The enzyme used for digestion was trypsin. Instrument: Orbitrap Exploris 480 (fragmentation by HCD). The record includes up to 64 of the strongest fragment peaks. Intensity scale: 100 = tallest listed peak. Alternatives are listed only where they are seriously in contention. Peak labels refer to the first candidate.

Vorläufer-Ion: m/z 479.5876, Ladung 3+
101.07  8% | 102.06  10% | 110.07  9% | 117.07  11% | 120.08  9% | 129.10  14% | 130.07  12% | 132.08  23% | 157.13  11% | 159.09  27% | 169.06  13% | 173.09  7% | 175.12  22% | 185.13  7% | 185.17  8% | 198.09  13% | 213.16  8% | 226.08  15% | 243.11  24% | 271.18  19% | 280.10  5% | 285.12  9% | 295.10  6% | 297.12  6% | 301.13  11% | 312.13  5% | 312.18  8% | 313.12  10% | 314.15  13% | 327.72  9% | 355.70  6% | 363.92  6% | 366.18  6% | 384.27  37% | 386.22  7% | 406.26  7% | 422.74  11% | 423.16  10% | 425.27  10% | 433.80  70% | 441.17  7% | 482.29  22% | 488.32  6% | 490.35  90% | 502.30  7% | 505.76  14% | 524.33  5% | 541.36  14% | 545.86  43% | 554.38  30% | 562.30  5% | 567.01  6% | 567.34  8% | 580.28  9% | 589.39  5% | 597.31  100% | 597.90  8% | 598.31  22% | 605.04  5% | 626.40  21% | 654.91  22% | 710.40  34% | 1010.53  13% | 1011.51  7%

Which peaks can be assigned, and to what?
175.12 (y1); 312.18 (y2); 425.27 (y3); 482.29 (y4); 597.31 (y5); 710.40 (y6); 355.70 (y6 2+); 1010.53 (y9); 505.76 (y9 2+); 562.30 (y10 2+); 243.11 (b2); 314.15 (b3); 580.28 (y5-NH3); 226.08 (b2-NH3); 297.12 (b3-NH3); 301.13 (int(GGW)); 101.07 (immonium Q); 110.07 (immonium H); 159.09 (immonium W)

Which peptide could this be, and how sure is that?
NQALGGWLN[+0.9840]GLHR
Estimated probability: 0.99

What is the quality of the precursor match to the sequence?
Theory gives m/z 479.5846; the error is then +6.2 ppm.

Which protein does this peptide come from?
CoB--CoM heterodisulfide reductase 1 iron-sulfur subunit A (DEACI_0457, A0A8S0W1S7), residues 168 to 180.

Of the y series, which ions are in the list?
y1, y2, y3, y4, y5, y6, y9 and y10.

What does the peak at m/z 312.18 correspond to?
The ion y2 accounts for m/z 312.18: the last 2 residues (HR), charge 1+.